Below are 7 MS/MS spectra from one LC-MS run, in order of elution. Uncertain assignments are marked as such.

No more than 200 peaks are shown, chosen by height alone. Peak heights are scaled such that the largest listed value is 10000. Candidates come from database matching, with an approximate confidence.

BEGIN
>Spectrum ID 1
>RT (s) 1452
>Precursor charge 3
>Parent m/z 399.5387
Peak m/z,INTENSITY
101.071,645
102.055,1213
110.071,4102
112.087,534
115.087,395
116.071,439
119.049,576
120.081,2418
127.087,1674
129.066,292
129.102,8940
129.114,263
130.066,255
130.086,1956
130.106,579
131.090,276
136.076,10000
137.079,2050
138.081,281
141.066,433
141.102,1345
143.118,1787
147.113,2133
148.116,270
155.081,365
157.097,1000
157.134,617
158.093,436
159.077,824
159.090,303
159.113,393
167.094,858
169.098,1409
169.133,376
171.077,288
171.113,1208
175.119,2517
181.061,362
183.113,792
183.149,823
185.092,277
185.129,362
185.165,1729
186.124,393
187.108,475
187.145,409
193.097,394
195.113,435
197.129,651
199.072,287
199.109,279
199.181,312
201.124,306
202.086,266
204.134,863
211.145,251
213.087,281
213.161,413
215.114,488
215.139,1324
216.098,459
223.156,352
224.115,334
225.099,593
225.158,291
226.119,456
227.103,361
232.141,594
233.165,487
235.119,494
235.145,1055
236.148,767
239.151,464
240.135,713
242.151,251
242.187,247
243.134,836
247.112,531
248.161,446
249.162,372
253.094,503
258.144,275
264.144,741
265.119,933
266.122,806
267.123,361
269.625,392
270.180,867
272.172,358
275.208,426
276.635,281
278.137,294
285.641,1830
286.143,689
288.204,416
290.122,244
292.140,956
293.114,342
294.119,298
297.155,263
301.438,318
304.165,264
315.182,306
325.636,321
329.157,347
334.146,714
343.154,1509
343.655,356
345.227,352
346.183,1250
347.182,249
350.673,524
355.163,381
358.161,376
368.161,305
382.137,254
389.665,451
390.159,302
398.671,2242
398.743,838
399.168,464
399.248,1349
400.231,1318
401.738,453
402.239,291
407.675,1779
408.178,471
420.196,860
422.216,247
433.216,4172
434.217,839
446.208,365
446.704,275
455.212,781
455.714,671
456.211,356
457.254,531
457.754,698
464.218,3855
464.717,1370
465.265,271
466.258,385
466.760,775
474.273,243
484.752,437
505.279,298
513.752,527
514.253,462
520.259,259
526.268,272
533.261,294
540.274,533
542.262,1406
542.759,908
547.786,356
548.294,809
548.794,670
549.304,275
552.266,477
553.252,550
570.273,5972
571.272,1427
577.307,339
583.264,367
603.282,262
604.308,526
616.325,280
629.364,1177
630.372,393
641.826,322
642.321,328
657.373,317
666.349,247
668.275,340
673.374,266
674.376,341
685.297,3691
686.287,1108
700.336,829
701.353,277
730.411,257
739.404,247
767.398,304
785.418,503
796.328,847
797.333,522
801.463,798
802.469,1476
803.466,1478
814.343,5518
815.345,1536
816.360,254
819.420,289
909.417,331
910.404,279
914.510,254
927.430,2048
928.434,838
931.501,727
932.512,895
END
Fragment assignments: nothing assigned
Likeliest peptide: none found

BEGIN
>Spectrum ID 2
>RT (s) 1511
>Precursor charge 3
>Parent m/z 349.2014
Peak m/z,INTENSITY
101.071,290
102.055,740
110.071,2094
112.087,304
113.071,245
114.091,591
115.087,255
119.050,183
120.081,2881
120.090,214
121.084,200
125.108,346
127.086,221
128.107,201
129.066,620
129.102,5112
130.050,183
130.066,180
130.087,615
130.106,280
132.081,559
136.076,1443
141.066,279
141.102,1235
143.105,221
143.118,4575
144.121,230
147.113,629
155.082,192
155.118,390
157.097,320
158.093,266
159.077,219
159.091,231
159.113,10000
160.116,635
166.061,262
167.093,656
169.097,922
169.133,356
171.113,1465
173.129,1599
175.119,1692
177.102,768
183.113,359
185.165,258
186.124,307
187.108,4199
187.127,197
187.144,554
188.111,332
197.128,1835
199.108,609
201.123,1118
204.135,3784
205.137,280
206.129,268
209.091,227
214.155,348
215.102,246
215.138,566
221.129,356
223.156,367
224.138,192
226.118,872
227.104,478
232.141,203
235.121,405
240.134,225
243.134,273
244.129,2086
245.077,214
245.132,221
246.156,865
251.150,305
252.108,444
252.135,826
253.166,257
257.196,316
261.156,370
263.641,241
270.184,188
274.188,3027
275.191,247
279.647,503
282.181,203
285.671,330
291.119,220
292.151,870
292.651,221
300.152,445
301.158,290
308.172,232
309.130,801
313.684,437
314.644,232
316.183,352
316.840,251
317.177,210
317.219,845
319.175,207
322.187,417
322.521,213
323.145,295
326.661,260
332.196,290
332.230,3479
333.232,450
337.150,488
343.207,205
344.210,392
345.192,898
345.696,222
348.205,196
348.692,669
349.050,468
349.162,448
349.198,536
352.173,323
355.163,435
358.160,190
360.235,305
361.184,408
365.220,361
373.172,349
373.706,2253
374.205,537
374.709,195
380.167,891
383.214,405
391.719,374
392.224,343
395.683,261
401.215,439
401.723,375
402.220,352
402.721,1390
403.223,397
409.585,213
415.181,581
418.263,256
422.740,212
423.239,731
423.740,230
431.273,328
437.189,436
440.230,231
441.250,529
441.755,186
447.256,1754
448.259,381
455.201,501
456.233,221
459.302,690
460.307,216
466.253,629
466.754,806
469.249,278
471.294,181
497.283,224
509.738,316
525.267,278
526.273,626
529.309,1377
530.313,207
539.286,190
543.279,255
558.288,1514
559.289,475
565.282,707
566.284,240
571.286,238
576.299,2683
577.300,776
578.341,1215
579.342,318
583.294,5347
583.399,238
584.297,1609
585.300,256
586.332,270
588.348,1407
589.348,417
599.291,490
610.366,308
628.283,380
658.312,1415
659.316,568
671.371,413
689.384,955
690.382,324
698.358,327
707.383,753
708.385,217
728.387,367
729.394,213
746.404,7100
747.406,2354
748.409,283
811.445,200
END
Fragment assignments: y1 147.11 | y2 332.23 | y3 447.26 | y4 576.30 | y5 689.38 | y5²⁺ 345.19 | y6 746.40 | y6²⁺ 373.71 | y7²⁺ 423.24 | y8²⁺ 466.75 | b2 201.12 | y1-H2O 129.10 | y1-NH3 130.09 | y4-H2O 558.29 | y4-H2O²⁺ 279.65 | y5-H2O 671.37 | y6-H2O 728.39 | b2-H2O 183.11 | b3-H2O 282.18 | a2 173.13 | internal SVG-H2O 226.12 | internal SVG 244.13 | internal LED 358.16 | internal GLED 415.18 | internal LEDK[+57.0215] 543.28 | immonium E 102.06 | internal SVG M+1 245.13 | y2 M+1 333.23 | y5²⁺ M+1 345.70 | y6²⁺ M+1 374.21 | y6²⁺ M+2 374.71 | y7²⁺ M+1 423.74 | y3 M+1 448.26 | y4-H2O M+1 559.29 | y4 M+1 577.30 | y5 M+1 690.38 | y6-H2O M+1 729.39 | y6 M+1 747.41 | y6 M+2 748.41
Likeliest peptide: LSVGLEDK[+57.0215]K, 0.50; or LSVGLED[+57.0215]KK, 0.15; or LSVGLEDKK[+57.0215], 0.10; or another sequence or form, 0.25

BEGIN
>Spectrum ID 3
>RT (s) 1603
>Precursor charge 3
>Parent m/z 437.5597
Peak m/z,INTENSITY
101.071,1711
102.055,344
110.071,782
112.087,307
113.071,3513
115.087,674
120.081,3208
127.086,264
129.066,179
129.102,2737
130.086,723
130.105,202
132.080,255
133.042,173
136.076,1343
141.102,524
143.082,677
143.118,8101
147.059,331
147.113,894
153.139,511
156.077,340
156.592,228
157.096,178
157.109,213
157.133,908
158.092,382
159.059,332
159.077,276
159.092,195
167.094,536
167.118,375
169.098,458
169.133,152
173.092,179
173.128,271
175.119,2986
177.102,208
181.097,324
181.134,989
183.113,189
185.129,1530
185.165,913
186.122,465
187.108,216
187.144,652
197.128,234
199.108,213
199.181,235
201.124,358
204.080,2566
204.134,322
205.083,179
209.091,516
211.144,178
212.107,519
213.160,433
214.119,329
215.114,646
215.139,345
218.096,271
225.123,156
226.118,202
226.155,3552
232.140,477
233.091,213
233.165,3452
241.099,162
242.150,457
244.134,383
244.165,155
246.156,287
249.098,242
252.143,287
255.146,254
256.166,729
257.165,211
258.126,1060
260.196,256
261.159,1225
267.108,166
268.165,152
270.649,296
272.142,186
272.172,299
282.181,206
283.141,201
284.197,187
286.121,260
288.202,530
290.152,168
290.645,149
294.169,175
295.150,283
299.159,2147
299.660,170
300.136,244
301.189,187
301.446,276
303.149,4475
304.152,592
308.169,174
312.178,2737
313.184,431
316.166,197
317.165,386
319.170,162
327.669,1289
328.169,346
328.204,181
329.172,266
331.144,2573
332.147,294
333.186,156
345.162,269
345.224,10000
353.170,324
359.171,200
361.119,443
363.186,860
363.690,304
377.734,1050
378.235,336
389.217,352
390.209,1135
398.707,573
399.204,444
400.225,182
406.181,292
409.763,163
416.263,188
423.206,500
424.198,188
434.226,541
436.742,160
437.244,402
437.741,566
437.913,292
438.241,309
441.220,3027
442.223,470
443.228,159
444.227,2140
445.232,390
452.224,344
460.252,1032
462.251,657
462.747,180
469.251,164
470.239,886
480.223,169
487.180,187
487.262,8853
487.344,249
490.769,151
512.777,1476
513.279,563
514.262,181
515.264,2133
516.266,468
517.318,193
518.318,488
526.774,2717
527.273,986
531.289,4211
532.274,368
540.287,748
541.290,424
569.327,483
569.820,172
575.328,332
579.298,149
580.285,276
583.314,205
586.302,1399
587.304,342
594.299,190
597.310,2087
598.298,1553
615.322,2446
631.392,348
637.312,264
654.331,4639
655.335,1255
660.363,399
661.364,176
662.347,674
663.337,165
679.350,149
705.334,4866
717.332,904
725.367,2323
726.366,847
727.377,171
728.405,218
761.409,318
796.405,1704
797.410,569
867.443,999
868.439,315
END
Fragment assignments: y1 175.12 | y2 232.14 | y6 540.29 | y6²⁺ 270.65 | y7 597.31 | y7²⁺ 299.16 | y8²⁺ 327.67 | b2 187.11 | y1-H2O 157.11 | y1-NH3 158.09 | y2-NH3 215.11 | y7-NH3 580.29 | y7-NH3²⁺ 290.65 | y8-NH3 637.31 | b2-H2O 169.10 | precursor²⁺ 654.33 | immonium Q 101.07 | immonium R-NH3 112.09 | y7²⁺ M+1 299.66 | y8²⁺ M+1 328.17 | y6 M+1 541.29
Likeliest peptide: SVQAGNPGGPGPGGR selected as M+3, 0.45; or another sequence or form, 0.55

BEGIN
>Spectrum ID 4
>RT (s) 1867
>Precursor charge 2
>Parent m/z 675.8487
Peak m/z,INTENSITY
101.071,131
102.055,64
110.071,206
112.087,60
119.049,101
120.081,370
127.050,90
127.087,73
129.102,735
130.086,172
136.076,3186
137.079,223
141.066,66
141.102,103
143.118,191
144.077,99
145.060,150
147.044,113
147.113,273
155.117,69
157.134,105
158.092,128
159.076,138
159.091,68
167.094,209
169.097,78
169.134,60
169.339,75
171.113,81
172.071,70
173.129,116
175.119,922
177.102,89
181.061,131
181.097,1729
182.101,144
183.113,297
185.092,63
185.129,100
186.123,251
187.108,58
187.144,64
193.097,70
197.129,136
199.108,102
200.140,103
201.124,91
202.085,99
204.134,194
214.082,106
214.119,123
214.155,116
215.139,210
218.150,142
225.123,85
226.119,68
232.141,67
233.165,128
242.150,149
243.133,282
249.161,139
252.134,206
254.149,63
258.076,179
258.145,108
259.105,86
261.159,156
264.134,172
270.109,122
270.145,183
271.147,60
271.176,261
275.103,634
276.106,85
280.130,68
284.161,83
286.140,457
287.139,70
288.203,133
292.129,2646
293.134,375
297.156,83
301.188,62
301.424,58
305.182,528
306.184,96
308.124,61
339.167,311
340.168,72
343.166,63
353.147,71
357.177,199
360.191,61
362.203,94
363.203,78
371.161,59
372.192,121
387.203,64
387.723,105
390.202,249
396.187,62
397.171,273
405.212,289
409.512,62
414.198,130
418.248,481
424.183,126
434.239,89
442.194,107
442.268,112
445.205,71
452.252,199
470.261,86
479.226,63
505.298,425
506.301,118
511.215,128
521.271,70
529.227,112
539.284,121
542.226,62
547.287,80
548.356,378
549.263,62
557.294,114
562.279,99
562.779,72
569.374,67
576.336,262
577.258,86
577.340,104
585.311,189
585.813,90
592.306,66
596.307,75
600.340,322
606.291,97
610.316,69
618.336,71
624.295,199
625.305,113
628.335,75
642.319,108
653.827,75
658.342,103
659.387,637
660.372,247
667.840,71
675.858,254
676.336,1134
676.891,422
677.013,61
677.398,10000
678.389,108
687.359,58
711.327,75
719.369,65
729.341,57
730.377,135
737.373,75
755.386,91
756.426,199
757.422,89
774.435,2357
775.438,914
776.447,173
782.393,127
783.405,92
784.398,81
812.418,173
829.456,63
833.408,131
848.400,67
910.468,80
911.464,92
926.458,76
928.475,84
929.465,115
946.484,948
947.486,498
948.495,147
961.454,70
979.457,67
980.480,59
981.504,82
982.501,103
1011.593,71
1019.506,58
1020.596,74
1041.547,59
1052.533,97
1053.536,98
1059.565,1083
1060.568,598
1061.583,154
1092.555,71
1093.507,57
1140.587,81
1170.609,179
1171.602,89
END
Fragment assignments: y1 147.11 | y2 218.15 | y3 305.18 | y5 505.30 | y6 576.34 | y8 774.44 | y8²⁺ 387.72 | y9 946.48 | y10 1059.57 | b2 292.13 | b3 405.21 | b4 577.26 | y1-H2O 129.10 | y1-NH3 130.09 | y2-H2O 200.14 | y2-NH3 201.12 | y8-H2O 756.43 | y9-H2O 928.48 | y9-NH3 929.47 | y11-NH3 1170.61 | y11-H2O²⁺ 585.31 | b2-NH3 275.10 | b3-H2O 387.20 | a2 264.13 | a4 549.26 | internal AS-H2O 141.07 | internal AS 159.08 | internal PT-CO 171.11 | internal PT-H2O 181.10 | internal PT 199.11 | internal QL-CO 214.16 | internal QL 242.15 | internal PTA-H2O 252.13 | internal LD[+57.0215]-CO 258.15 | internal D[+57.0215]P 270.11 | internal PTA 270.15 | internal LD[+57.0215] 286.14 | internal PTAS 357.18 | internal QLD[+57.0215] 414.20 | internal D[+57.0215]PTA 442.19 | internal PTASI 470.26 | internal PTASIS 557.29 | immonium Q 101.07 | immonium Y 136.08 | immonium Y M+1 137.08 | internal PT-H2O M+1 182.10 | internal PTA M+1 271.15 | b2-NH3 M+1 276.11 | b2 M+1 293.13 | y3 M+1 306.18 | y5 M+1 506.30 | y6 M+1 577.34 | y11-H2O²⁺ M+1 585.81 | y8 M+1 775.44 | y8 M+2 776.45 | y9 M+1 947.49 | y9 M+2 948.50 | y10 M+1 1060.57 | y11-NH3 M+1 1171.60
Likeliest peptide: YQLD[+57.0215]PTASISAK, 0.90
PTMs: carbamidomethylation on D4

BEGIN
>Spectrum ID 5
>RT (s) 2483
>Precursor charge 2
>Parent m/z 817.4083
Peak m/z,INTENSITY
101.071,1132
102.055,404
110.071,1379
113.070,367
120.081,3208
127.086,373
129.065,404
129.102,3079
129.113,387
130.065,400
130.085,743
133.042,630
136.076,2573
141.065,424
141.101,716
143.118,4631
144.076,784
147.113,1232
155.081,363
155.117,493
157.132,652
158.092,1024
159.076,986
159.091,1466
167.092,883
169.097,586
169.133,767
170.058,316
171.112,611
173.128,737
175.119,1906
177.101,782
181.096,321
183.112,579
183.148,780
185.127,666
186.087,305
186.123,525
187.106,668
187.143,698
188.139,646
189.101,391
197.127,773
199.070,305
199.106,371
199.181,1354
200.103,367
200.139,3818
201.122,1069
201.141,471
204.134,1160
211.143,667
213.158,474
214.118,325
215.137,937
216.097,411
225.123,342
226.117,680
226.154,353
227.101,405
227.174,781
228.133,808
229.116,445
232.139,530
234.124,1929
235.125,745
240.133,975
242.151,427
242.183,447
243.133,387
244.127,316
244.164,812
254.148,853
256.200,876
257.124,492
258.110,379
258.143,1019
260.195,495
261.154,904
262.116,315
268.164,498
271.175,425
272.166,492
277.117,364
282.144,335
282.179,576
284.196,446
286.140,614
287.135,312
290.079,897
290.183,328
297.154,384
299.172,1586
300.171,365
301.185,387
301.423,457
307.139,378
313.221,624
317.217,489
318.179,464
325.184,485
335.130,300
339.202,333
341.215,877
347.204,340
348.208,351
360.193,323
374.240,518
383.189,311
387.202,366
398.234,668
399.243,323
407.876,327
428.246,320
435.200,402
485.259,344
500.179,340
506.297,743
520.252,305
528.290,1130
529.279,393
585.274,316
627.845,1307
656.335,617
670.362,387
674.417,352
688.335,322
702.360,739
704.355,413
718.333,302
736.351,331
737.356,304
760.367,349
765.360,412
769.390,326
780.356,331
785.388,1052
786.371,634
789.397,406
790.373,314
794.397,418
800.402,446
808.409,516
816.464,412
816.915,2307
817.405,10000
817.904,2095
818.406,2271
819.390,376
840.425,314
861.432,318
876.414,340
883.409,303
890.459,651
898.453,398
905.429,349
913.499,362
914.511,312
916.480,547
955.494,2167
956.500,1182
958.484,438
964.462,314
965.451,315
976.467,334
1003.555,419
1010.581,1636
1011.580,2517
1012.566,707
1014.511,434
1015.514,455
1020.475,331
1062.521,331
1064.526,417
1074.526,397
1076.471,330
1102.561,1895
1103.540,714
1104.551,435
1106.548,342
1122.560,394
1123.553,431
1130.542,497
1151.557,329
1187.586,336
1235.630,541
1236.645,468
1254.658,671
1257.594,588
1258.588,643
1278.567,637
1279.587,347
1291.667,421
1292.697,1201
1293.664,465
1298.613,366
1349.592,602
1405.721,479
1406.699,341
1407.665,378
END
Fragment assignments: y1 175.12 | y2 232.14 | y4 360.19 | y6 528.29 | y7 656.34 | y8 785.39 | y10 955.49 | y11 1102.56 | y13²⁺ 688.34 | b2 171.11 | b3 258.14 | y1-NH3 158.09 | b3-H2O 240.13 | a2 143.12 | precursor-NH3²⁺ 808.41 | internal AGG 186.09 | internal AAG 200.10 | internal AAGG 257.12 | internal QPA 297.15 | internal FGL 318.18 | immonium Q 101.07 | immonium E 102.06 | immonium F 120.08 | immonium R 129.11 | immonium W 159.09 | y10 M+1 956.50
Likeliest peptide: GLSSWFGLEQPAAGGR selected as M+1, 0.99
PTMs: none

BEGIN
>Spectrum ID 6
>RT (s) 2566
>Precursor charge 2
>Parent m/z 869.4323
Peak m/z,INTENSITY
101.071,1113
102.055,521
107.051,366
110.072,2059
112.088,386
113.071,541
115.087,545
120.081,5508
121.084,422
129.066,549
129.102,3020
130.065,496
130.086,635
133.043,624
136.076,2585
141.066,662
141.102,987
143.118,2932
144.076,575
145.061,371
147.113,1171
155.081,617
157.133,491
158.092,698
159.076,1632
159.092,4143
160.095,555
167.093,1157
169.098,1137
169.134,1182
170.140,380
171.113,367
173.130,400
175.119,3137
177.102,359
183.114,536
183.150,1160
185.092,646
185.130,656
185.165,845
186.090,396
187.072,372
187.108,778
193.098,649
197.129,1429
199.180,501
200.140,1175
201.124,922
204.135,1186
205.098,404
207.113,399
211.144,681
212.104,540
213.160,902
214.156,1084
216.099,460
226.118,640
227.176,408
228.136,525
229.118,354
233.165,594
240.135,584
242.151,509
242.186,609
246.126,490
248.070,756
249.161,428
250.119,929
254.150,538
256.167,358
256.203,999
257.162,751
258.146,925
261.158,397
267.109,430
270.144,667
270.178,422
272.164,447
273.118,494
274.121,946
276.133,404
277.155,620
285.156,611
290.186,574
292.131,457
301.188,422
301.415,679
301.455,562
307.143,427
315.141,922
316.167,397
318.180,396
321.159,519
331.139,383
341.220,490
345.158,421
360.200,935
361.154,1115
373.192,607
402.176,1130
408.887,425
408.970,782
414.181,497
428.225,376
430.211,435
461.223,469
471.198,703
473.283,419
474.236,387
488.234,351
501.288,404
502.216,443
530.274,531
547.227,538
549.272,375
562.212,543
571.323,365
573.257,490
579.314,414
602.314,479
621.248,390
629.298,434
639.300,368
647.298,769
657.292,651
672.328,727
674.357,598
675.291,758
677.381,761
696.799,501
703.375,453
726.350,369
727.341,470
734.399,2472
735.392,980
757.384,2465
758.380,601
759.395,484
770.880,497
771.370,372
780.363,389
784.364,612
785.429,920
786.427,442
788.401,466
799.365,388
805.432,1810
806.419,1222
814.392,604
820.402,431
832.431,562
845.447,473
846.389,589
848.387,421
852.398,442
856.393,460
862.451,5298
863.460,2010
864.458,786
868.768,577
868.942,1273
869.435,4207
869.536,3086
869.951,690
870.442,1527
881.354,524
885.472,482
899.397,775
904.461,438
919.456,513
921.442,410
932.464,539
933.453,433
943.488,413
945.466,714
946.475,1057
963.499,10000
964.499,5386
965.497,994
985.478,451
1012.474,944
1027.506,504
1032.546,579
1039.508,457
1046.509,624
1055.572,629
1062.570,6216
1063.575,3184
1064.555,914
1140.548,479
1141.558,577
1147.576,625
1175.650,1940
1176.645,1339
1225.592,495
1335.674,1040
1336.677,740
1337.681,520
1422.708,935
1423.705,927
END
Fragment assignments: y1 175.12 | y3 360.20 | y4 473.28 | y6 677.38 | y7 734.40 | y8 805.43 | y9 862.45 | y10 963.50 | y11 1062.57 | y12 1175.65 | y13 1335.67 | y14 1422.71 | b2 129.07 | b3 315.14 | b4 402.18 | b5 562.21 | b6 675.29 | y1-NH3 158.09 | y8-NH3 788.40 | y10-NH3 946.48 | b6-H2O 657.29 | a2 101.07 | a6 647.30 | internal TG-H2O 141.07 | internal LG-CO 143.12 | internal TG 159.08 | internal LG 171.11 | internal VT-CO 173.13 | internal GF-CO 177.10 | internal VT-H2O 183.11 | internal LV-CO 185.17 | internal VT 201.12 | internal GF 205.10 | internal LV 213.16 | internal FL-CO 233.17 | internal VTG-H2O 240.14 | internal C[+57.0215]L-CO 246.13 | internal SC[+57.0215] 248.07 | internal VTG 258.15 | internal FL 261.16 | internal C[+57.0215]L 274.12 | internal GFL 318.18 | internal GWS 331.14 | internal SC[+57.0215]L 361.15 | internal C[+57.0215]LV 373.19 | internal C[+57.0215]LVT 474.24 | immonium R-NH3 112.09 | immonium F 120.08 | immonium C(cam) 133.04 | immonium W 159.09 | immonium F M+1 121.08 | immonium W M+1 160.10 | y9 M+1 863.46 | y9 M+2 864.46 | y10 M+1 964.50 | y10 M+2 965.50 | y11 M+1 1063.58 | y12 M+1 1176.65 | y13 M+1 1336.68 | y13 M+2 1337.68 | y14 M+1 1423.71
Likeliest peptide: AGWSC[+57.0215]LVTGAGGFLGQR selected as M+1, 0.99
PTMs: carbamidomethylation on C5

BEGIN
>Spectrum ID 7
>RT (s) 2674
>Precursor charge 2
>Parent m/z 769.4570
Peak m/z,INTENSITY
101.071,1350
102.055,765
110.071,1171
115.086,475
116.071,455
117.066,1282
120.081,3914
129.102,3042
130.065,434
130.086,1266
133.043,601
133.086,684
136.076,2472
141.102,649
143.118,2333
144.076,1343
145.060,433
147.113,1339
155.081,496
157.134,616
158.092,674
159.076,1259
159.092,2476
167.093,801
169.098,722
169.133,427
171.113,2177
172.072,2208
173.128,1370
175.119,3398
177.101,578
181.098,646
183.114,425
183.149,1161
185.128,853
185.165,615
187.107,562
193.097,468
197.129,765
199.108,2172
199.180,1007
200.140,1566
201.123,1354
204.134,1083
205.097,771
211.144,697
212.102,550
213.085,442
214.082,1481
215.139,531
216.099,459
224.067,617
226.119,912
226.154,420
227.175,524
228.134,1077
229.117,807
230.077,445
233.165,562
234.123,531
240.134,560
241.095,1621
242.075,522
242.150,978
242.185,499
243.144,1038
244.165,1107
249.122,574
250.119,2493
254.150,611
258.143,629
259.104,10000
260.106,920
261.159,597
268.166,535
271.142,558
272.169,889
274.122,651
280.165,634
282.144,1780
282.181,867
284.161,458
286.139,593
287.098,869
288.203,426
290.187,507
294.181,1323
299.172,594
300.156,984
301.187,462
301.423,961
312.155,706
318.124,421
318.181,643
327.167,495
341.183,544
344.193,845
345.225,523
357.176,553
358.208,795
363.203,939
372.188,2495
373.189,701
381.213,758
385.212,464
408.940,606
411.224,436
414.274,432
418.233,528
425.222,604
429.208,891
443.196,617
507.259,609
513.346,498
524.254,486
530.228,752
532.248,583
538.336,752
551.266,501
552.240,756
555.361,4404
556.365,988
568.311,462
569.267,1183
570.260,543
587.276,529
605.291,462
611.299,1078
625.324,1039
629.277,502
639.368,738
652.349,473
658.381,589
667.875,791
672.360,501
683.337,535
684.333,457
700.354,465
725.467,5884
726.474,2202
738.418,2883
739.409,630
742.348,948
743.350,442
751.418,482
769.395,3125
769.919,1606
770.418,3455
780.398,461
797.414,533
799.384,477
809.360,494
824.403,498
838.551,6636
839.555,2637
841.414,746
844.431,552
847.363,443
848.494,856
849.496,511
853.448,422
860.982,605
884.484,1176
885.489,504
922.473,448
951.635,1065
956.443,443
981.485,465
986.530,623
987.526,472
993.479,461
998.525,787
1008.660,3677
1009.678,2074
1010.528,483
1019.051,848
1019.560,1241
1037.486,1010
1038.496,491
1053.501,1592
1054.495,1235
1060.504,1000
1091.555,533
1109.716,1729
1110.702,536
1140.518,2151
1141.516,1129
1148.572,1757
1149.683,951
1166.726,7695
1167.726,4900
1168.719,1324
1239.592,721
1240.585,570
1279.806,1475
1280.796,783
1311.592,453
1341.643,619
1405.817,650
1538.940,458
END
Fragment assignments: y1 175.12 | y3 345.23 | y5 555.36 | y7 725.47 | y8 838.55 | y9 951.64 | y10 1008.66 | y12 1166.73 | y13 1279.81 | b1 145.06 | b2 259.10 | b3 372.19 | b4 429.21 | b6 587.28 | y1-NH3 158.09 | y5-NH3 538.34 | b2-H2O 241.10 | b2-NH3 242.08 | b6-H2O 569.27 | b7-NH3 683.34 | b9-NH3 853.45 | a1 117.07 | a3 344.19 | internal GTG 216.10 | internal GLP 268.17 | internal PLA 282.18 | b2 M+1 260.11 | b3 M+1 373.19 | y5 M+1 556.37 | y7 M+1 726.47 | y8 M+1 839.56 | y12 M+1 1167.73 | y12 M+2 1168.72
Likeliest peptide: [+57.0215]-SNIGTGILGLPLAVR, 0.70; or another sequence or form, 0.30

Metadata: The specimen is from Equus caballus. Experimental condition: material: embryo (conceptus). The protease here was trypsin. Instrument: Q Exactive HF; fragmentation: HCD.